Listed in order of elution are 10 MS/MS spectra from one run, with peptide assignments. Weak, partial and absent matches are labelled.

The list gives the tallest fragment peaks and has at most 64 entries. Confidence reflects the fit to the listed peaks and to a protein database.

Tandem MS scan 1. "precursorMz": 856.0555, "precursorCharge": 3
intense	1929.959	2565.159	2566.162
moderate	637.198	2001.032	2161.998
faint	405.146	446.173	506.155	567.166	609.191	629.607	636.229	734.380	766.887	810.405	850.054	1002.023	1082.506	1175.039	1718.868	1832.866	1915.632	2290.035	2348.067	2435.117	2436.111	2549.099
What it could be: unidentified

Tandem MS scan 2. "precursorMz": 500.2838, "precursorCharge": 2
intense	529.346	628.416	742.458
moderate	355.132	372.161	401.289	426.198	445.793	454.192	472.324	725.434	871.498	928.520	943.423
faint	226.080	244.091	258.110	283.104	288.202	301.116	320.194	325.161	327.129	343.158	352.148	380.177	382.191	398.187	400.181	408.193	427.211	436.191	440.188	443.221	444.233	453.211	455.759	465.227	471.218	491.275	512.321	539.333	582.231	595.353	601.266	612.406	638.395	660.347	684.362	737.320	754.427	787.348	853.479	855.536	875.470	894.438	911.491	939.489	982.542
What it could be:
1) QLNN(+0.98)QLLR (probable)
Assigned peaks: y2 288.202; internal LNN(+0.98) 343.158; y3 401.289; a4 443.221; b4-18 453.211; b4-17 454.192; b4 471.218; precursor-18(2+) 491.275; y4-17 512.321; y4 529.346; y7 871.498

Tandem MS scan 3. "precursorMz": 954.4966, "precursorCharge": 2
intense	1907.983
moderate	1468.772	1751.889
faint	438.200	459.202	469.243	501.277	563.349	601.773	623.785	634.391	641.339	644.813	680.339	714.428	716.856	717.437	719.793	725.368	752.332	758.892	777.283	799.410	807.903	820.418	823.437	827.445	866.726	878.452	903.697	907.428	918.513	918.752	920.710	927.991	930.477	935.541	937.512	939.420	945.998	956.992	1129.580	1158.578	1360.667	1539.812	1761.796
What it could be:
1) GVPDAPSHFQHTAGLVFK (probable)
Assigned peaks: y5 563.349; y6 634.391; y7-18 717.437; b16(2+) 807.903; y13 1468.772; y14 1539.812; y16 1751.889; precursor 1907.983

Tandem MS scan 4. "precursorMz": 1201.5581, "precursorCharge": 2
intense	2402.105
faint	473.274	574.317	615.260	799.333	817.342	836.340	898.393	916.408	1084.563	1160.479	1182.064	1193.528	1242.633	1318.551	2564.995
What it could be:
1) EAEGEVW(+15.99)VDESAPINDATSAAPK (possible)
Assigned peaks: y5 473.274; y6 574.317; b6 615.260; b7-18 799.333; b7 817.342; b8-18 898.393; b8 916.408; y11 1084.563; b10 1160.479; y13 1242.633; b12 1318.551; precursor 2402.105

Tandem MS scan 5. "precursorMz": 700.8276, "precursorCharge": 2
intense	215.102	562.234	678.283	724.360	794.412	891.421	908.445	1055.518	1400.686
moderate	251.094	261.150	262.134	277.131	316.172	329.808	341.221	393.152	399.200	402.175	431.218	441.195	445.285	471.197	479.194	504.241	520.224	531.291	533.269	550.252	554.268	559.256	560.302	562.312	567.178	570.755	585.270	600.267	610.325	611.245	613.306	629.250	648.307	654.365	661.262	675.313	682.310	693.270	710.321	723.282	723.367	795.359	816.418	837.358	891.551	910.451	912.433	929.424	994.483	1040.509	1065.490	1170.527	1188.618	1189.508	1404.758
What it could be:
1) N(+0.98)VMFNAYDIANK (confident)
Assigned peaks: b2 215.102; y4 445.285; y5 560.302; y10-17(2+) 585.270; b6-17 661.262; b6 678.283; y6 723.367; y7 794.412; y8-17 891.421; y8 908.445; y9 1055.518

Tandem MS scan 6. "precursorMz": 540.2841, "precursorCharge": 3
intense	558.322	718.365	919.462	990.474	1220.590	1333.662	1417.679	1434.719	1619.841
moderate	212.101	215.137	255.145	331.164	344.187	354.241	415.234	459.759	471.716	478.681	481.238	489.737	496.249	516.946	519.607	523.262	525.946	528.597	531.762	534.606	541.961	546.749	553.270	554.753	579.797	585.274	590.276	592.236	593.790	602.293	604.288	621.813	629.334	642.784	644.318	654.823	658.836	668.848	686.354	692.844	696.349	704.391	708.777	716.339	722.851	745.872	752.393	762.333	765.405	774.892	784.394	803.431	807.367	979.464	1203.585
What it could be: none found

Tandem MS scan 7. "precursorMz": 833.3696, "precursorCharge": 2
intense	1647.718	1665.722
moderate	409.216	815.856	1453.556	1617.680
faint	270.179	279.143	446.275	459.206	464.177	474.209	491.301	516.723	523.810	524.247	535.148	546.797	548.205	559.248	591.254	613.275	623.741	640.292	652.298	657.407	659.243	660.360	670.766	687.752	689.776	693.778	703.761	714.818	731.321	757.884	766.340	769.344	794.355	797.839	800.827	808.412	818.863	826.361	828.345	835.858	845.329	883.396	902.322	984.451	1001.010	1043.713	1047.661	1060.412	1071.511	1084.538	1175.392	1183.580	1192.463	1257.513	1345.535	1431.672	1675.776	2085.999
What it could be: none found

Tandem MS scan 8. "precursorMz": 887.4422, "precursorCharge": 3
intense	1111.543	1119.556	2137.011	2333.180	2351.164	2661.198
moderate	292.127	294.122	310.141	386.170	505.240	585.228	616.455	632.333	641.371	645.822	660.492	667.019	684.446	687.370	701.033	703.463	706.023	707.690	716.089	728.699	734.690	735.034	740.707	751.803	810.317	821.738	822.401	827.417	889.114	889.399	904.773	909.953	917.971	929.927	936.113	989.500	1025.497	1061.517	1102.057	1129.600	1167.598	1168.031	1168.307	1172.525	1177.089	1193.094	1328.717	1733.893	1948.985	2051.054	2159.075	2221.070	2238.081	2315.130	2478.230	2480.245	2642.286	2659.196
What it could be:
1) RYLTNVLMHSLQNYTNTSTIQY (unlikely)
2) RYLTNVIMHSLQNYTNTSTIQY (unlikely)
Assigned peaks (top candidate): y2 310.141; b15(2+) 917.971; b17(2+) 1025.497; b19(2+) 1119.556; b20-17(2+) 1167.598; b11 1328.717; b14 1733.893; b16 1948.985; b18 2137.011; b19-17 2221.070; b19 2238.081; b20-18 2333.180; b20 2351.164

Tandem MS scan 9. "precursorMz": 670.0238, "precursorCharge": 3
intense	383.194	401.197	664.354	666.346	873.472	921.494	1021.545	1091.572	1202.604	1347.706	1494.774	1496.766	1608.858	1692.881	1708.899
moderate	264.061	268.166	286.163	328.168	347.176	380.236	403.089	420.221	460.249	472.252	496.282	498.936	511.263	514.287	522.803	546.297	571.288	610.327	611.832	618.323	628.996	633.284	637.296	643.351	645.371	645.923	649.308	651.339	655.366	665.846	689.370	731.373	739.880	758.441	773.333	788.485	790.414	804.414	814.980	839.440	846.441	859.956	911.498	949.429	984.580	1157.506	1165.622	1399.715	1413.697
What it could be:
1) DALTLFQQAFDLK(+57.02)GVER (likely)
Assigned peaks: b4-18 383.194; b4 401.197; y4 460.249; b5-18 496.282; b5 514.287; y9(2+) 546.297; y10(2+) 610.327; b6-18 643.351; y5 645.371; precursor-17(3+) 664.354; y11-17(2+) 665.846; y6 758.441; y14-17(2+) 846.441; y7 873.472; y15(2+) 911.498; y9 1091.572; y10-17 1202.604; y11 1347.706; y12 1494.774; y14 1708.899

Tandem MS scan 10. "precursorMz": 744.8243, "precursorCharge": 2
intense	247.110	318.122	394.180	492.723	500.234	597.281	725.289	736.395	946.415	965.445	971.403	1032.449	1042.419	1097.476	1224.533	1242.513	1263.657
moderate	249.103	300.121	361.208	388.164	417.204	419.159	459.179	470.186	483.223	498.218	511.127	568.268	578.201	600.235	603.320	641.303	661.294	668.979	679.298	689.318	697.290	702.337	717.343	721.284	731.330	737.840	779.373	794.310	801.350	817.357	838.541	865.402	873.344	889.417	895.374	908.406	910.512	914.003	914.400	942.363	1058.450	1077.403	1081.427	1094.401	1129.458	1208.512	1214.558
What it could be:
1) ETSLSPSDFMFPM (confident)
Assigned peaks: y2 247.110; b3-18 300.121; y3 394.180; b5-18 500.234; b6-18 597.281; b7 702.337; b8 817.357; b9-18 946.415; y8 971.403; y9 1058.450; b11-18 1224.533; b11 1242.513

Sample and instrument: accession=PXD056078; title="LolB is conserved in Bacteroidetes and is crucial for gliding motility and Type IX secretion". The sample material stems from Flavobacterium johnsoniae. Membranes pelleted by ultracentrifugation, inner membrane solubilized with N-lauroylsarcosine; FASP trypsin digestion; nanoElute2 60 min gradient, C18 25 cm column; timsTOF Pro PASEF; PEAKS label-free quantification. Protease: trypsin. The mass spectrometer used for acquisition was timsTOF Pro.